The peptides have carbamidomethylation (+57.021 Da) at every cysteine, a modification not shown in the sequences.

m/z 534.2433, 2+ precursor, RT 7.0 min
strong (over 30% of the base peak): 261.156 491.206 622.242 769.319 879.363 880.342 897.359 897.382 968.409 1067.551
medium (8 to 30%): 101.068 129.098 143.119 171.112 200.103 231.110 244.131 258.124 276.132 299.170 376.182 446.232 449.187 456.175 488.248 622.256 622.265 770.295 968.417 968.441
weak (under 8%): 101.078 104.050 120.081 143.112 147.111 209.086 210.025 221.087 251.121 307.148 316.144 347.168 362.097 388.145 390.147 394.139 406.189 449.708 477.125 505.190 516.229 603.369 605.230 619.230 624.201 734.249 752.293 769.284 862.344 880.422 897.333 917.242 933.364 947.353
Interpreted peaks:
  104.050 imm(M)
  120.081 imm(F)
  143.119 a2
  147.111 y1
  171.112 b2
  200.103 AQ internal
  244.131 y2-NH3
  261.156 y2
  276.132 QF internal
  299.170 b3
  347.168 AQF internal
  376.182 y3
  446.232 b4
  449.187 y7²⁺
  491.206 y4
  605.230 y5-NH3
  622.256 y5
  752.293 y6-NH3
  769.319 y6
  879.363 y7-H2O
  880.342 y7-NH3
  897.382 y7
  968.417 y8
Peptide: VAQFMDDNK - confident, 99%
Theoretical neutral mass: 1066.4753 Da
Mass error: -3.1 ppm
Explained intensity: 53%
Backbone bonds with an ion: 8 of 8
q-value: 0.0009

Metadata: Organism: Pseudomonas syringae. Digestion: trypsin. Instrument: TripleTOF 5600.